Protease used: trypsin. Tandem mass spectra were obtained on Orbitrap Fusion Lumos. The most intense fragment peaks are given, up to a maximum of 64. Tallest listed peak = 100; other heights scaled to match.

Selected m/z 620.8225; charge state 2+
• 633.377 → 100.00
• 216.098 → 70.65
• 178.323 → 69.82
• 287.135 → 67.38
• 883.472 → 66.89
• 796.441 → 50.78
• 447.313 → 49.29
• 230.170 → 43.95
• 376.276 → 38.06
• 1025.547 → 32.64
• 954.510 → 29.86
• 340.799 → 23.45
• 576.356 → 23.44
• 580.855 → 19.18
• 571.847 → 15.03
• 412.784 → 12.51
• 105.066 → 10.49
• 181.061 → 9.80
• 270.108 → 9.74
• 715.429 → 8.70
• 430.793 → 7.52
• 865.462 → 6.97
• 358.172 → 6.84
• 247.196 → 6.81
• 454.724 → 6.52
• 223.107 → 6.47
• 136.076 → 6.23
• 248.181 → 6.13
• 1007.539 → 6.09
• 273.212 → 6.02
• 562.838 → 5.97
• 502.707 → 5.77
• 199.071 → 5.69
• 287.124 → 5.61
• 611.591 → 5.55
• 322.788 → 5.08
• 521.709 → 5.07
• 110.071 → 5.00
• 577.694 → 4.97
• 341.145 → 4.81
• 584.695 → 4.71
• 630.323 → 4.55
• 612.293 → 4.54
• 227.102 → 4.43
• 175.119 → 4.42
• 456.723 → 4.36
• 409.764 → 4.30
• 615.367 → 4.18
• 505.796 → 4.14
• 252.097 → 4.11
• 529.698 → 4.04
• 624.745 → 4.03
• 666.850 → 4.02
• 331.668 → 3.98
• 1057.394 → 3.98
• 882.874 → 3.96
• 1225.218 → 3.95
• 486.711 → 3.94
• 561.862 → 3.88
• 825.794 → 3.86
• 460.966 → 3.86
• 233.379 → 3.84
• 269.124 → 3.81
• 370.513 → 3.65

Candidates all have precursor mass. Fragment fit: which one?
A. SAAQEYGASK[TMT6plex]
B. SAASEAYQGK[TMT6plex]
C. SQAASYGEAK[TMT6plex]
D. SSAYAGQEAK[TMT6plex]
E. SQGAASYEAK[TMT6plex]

Chosen: C (SQAASYGEAK[TMT6plex]). In terms of matched b and y ions, the counts are 3 for A, 1 for B, 11 for C, 3 for D and 5 for E.

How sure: 99%
Peak assignments:
* 633.377 = y4+
* 216.098 = b2+
* 287.135 = b3+
* 883.472 = y6+
* 796.441 = y5+
* 447.313 = y2+
* 230.170 = intact tag
* 376.276 = y1+
* 1025.547 = y8+
* 954.510 = y7+
* 576.356 = y3+
* 270.108 = b3-NH3+
* 865.462 = y6-H2O+
* 358.172 = b4+
* 136.076 = imm(Y)
* 1007.539 = y8-H2O+
* 199.071 = b2-NH3+
* 341.145 = b4-NH3+
* 615.367 = y4-H2O+
* 269.124 = b3-H2O+